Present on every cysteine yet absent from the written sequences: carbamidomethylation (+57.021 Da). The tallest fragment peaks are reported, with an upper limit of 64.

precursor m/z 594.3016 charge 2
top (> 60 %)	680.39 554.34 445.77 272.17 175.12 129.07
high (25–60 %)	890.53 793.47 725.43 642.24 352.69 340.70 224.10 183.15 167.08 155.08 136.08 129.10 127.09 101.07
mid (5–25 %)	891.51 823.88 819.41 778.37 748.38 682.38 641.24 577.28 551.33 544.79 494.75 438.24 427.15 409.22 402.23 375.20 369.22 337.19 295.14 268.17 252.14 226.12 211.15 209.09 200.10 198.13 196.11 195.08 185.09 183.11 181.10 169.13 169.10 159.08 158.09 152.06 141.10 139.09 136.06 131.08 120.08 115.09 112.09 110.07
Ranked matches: {"GAAPLGS(+79.97)PGKPR": 0.99}
Modifications: phosphorylation on S7; Formula: C48H83N16O17P; Theoretical neutral mass: 1186.5860 Da; Precursor mass error: +2.3 ppm; Bonds covered: 6 of 11; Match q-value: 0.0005; Protein: Autophagy-related protein 9 (apg-7, Q7S4D7); Location: 116-127; Organism: Neurospora crassa; Observed mass: 1186.589 Da
Labelled peaks: {"175.12": "y1", "272.17": "y2", "554.34": "y5", "778.37": "y7", "494.75": "y9++", "129.07": "b2", "200.10": "b3", "158.09": "y1-NH3", "680.39": "y7-H3PO4", "340.70": "y7-H3PO4++", "793.47": "y8-H3PO4", "890.53": "y9-H3PO4", "445.77": "y9-H3PO4++", "101.07": "a2", "127.09": "internal PG-CO", "141.10": "internal AP-CO", "155.08": "internal PG", "169.10": "internal AP", "183.15": "internal PL-CO", "211.15": "internal PL", "268.17": "internal PLG", "112.09": "R-NH3 immonium"}

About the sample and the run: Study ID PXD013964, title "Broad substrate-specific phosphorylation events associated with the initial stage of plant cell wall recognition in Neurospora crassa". organism=Neurospora crassa. enzyme=trypsin. Instrument for these spectra: Q Exactive.